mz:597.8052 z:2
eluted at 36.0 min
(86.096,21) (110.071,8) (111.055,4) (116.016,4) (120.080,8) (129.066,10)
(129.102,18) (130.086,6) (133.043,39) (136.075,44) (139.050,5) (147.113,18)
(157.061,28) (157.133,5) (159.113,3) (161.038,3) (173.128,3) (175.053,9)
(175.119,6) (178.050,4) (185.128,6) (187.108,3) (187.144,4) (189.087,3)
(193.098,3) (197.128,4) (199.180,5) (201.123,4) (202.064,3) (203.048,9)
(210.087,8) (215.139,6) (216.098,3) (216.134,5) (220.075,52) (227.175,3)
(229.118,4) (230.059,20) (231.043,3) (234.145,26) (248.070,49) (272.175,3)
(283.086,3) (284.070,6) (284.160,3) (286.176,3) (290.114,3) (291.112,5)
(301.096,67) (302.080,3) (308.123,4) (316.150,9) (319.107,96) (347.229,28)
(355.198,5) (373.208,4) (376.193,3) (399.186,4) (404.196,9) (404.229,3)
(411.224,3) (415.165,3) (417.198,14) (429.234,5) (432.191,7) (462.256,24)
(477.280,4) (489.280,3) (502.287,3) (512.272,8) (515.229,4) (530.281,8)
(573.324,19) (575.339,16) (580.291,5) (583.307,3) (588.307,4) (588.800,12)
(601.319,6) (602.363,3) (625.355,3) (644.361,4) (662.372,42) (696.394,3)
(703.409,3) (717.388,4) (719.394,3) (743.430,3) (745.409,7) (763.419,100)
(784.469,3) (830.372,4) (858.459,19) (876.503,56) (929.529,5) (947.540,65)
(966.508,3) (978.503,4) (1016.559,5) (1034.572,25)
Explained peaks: 86.096 = imm L/I; 129.102 = y1-H2O; 130.086 = y1-NH3; 133.043 = a1; 147.113 = y1; 157.133 = internal-AL-CO; 173.128 = internal-SL-CO; 185.128 = internal-AL; 187.144 = internal-LT-CO; 189.087 = internal-TS; 197.128 = internal-LT-H2O; 201.123 = internal-SL; 215.139 = internal-LT; 216.134 = y2-H2O; 220.075 = a2; 229.118 = internal-LD; 230.059 = b2-H2O; 234.145 = y2; 248.070 = b2; 286.176 = internal-ALT; 291.112 = a3; 301.096 = b3-H2O; 316.150 = internal-SLD; 319.107 = b3; 347.229 = y3; 373.208 = y7-H2O++; 404.196 = a4; 417.198 = internal-TSLD; 429.234 = internal-SLDL; 432.191 = b4; 462.256 = y4; 515.229 = b5-H2O; 575.339 = y5; 588.800 = parent-H2O++; 644.361 = y6-H2O; 662.372 = y6; 745.409 = y7-H2O; 763.419 = y7; 830.372 = b8-H2O; 876.503 = y8; 929.529 = y9-H2O; 947.540 = y9; 1016.559 = y10-H2O; 1034.572 = y10
Peptide candidates: {"C[Carbamidomethyl]SALTSLDLSK": 0.99}
Chemical formula: C49H87N13O19S; Theoretical neutral mass: 1193.5962 Da; Bonds covered: 10 of 10; Measured neutral mass: 1193.596 Da; Termini: one end was not made by the enzyme; Residues whose order the peaks leave open: none

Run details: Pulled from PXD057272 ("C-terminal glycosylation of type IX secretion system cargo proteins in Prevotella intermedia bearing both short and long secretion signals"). The sample comes from Prevotella intermedia ATCC 25611 = DSM 20706. Experimental condition: strain: ATCC 25611; medium: brain-heart infusion and tryptic soy broth with hemin, vitamin K and cysteine; time: 24 h growth. enzyme=trypsin. Data were collected on Orbitrap Fusion Lumos.